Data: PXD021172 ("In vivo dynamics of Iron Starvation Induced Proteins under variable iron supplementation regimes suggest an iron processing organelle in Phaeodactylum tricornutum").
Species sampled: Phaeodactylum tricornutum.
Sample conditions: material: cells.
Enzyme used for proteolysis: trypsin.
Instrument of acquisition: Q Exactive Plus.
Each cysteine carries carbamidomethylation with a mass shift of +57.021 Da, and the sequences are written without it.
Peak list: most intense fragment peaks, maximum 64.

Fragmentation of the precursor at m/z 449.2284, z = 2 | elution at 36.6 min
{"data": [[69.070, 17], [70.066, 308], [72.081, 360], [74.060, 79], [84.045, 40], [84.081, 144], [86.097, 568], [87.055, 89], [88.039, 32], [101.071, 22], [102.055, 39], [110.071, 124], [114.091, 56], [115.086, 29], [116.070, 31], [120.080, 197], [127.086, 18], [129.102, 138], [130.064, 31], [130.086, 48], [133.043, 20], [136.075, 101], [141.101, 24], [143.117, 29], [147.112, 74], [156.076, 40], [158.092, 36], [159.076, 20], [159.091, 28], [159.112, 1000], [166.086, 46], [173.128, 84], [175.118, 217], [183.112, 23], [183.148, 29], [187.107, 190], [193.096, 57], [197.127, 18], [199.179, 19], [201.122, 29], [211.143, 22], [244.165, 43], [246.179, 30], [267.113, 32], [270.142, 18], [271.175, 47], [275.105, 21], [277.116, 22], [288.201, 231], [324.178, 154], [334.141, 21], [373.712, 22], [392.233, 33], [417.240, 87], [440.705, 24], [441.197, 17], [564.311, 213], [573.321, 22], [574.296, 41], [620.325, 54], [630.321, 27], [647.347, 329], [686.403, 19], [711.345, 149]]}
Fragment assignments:
  159.11 a2
  86.10 imm L/I
  72.08 imm V
  647.35 y5-CH4SO
  288.20 y2
  175.12 y1
  564.31 y4
  120.08 imm F
  187.11 b2
  711.35 y5
  417.24 y3
  271.18 y2-NH3
  84.05 imm E-H2O
  102.06 imm E
  158.09 y1-NH3
  277.12 internal FE
  334.14 b3
  270.14 b3-CH4SO
Peptide: SVM[Oxidation]FELR (prob. 99%)
Modified residues: oxidation on M3
Theoretical neutral mass: 896.4426 Da
Cleavages seen: 5 of 6